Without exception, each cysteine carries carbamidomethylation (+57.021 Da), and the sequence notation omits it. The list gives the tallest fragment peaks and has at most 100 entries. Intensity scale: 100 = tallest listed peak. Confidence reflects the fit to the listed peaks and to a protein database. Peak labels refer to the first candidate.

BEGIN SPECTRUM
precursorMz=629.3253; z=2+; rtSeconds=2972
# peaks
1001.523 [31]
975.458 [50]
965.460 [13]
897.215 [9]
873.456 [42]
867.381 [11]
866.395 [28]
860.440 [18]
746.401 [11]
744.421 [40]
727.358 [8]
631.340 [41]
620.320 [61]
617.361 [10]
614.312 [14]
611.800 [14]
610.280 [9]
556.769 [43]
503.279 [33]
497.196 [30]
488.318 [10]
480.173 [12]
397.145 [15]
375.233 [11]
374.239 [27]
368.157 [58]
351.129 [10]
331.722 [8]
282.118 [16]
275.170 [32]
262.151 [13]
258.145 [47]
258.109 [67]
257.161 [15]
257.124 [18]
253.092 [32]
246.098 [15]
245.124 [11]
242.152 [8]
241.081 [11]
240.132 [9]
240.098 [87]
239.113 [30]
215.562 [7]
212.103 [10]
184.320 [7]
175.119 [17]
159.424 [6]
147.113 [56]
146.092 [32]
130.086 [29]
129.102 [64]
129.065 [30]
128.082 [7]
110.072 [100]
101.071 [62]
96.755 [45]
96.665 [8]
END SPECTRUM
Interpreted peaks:
ion	m/z
b2-NH3	240.098
int(QE)	258.109
y1-H2O	129.102
a1	101.071
precursor-H2O 2+	620.320
b3-NH3	368.157
y1	147.113
y2-NH3	258.145
y7	873.456
y5	631.340
y6	744.421
y4	503.279
y2	275.170
y8	1001.523
b4-NH3	497.196
b2-H2O	239.113
y1-NH3	130.086
b7-H2O	866.395
y3	374.239
b2	257.124
y2-H2O	257.161
y5-NH3	614.312
b8-H2O	965.460
b7-NH3	867.381
b5-NH3	610.280
Ranking:
  QQQEIQEVQK (near certain, 99%)
Mods: none | Molecular formula: C52H88N16O20 | Theoretical neutral mass: 1256.6361 Da | Intensity explained: 61% | Bond coverage: 8 of 9 | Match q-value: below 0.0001 | From protein: Pericentriolar material 1 protein C-terminal domain-containing protein (TRIADDRAFT_62202, B3SD46)

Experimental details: Organism: Trichoplax sp. H2. Recorded for this sample: material: whole animals. Protease used: trypsin. Spectra were recorded on Q Exactive using HCD fragmentation.